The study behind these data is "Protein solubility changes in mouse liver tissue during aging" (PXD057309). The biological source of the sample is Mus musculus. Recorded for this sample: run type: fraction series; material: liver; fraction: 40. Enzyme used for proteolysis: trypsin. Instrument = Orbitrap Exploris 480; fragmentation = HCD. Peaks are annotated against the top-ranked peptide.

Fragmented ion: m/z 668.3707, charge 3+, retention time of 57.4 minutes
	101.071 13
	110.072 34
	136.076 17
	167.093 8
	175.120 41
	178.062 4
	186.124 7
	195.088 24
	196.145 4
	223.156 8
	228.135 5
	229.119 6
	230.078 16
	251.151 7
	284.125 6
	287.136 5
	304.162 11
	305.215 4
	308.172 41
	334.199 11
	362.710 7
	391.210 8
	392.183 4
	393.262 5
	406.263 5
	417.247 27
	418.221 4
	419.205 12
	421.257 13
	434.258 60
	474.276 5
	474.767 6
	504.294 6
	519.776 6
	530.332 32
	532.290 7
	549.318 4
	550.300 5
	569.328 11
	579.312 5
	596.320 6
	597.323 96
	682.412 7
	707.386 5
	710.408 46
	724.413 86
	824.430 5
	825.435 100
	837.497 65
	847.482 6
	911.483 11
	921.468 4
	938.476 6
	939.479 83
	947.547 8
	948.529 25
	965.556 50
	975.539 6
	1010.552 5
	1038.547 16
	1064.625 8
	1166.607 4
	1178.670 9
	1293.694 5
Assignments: 175.120: y1, 304.162: y2, 417.247: y3, 530.332: y4, 334.199: y5 2+, 724.413: y6, 362.710: y6 2+, 837.497: y7, 965.556: y8, 1064.625: y9, 1178.670: y10, 1293.694: y11, 434.258: b1, 597.323: b2, 710.408: b3, 825.435: b4, 939.479: b5, 1038.547: b6, 1166.607: b7, 287.136: y2-NH3, 707.386: y6-NH3, 947.547: y8-H2O, 948.529: y8-NH3, 474.276: y8-H2O 2+, 474.767: y8-NH3 2+, 579.312: b2-H2O, 921.468: b5-H2O, 406.263: a1, 569.328: a2, 682.412: a3, 911.483: a5, 1010.552: a6, 167.093: GH-CO internal, 195.088: GH internal, 223.156: HI-CO internal, 228.135: VQ internal, 229.119: LD internal, 230.078: DN internal, 251.151: HI internal, 308.172: LGH internal, 392.183: YLD internal, 421.257: LGHI internal, 101.071: immonium Q, 110.072: immonium H, 136.076: immonium Y, 305.215: whole tag
Sequence: (tmtpro)-EYLDNVQLGHILER - very high, 99%
Modifications: a TMTpro tag on the N-terminus
Backbone bonds with an ion: 13 of 13
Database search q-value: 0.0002
Protein: ATP-binding cassette sub-family D member 3 (Abcd3, P55096)
Organism: Mus musculus
Neutral mass: 2002.090 Da